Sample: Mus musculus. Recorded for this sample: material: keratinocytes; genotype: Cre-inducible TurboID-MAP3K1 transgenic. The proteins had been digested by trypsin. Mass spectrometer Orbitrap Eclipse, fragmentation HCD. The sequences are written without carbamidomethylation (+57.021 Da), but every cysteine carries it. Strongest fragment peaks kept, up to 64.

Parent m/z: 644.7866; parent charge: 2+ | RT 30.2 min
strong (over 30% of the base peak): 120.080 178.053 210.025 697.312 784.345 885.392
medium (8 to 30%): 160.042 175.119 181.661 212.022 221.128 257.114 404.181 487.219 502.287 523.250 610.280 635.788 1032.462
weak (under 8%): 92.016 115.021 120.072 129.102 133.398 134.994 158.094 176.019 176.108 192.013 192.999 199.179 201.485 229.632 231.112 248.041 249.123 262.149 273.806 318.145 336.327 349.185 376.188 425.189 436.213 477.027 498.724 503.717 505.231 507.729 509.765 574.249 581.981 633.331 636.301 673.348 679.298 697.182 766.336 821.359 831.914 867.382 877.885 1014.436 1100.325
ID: (+27.99)-EVFTSSSSSSSR, 0.90
Mods: formylation on the N-terminus | Molecular formula: C51H81N15O24 | Calculated mass: 1287.5579 Da | Mass error: +0.6 ppm | Explained intensity: 60% | Cleavages seen: 10 of 11 | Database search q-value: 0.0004 | Organism: Homo sapiens | Measured neutral mass: 1287.559 Da | Residues the ladder does not order: E1-V2
Peaks accounted for: immonium F at 120.080 | y1-NH3 at 158.094 | y1 at 175.119 | internal FT-CO at 221.128 | internal FT-H2O at 231.112 | internal FT at 249.123 | b2 at 257.114 | y2 at 262.149 | y3 at 349.185 | a3 at 376.188 | b3 at 404.181 | y4 at 436.213 | b4-H2O at 487.219 | b4 at 505.231 | y10-H2O++ at 507.729 | y5 at 523.250 | b5-H2O at 574.249 | y6 at 610.280 | parent-H2O++ at 635.788 | b6 at 679.298 | y7 at 697.312 | y8 at 784.345 | y9-H2O at 867.382 | y9 at 885.392 | y10 at 1032.462